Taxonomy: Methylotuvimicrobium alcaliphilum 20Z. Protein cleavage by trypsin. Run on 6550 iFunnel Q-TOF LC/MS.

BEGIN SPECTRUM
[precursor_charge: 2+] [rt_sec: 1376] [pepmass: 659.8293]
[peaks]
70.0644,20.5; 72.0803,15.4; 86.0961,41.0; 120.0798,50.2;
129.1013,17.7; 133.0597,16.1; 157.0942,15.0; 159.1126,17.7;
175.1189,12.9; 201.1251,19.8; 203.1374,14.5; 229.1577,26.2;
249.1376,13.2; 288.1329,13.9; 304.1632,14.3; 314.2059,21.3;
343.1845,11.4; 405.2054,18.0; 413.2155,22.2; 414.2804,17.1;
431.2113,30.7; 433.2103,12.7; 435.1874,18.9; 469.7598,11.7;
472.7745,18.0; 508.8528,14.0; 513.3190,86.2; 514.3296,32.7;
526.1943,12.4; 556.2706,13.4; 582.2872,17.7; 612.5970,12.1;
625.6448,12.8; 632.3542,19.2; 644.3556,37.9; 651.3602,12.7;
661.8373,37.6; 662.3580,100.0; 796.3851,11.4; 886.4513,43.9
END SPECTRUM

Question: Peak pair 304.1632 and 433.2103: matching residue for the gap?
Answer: The gap comes to 129.0471. The residue that fits is glutamate (E), residue mass 129.0426.

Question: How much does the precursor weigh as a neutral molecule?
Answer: Take the m/z, subtract 1.00728, multiply what remains by 2, and you get 1317.644 Da.

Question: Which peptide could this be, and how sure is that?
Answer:
1. VGFEGGQMPLQR: 99%

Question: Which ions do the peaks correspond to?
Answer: 175.1189 is y1, 513.3190 is y4, 644.3556 is y5, 886.4513 is y8, 157.0942 is b2, 304.1632 is b3, 433.2103 is b4, 129.1013 is a2, 70.0644 is P immonium, 72.0803 is V immonium, 86.0961 is L/I immonium, 120.0798 is F immonium

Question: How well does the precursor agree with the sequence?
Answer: The computed m/z is 659.8323; the error is therefore -4.5 ppm.

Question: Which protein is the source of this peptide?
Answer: Large ribosomal subunit protein uL15 (rplO, G4STJ9), residues 48 to 59.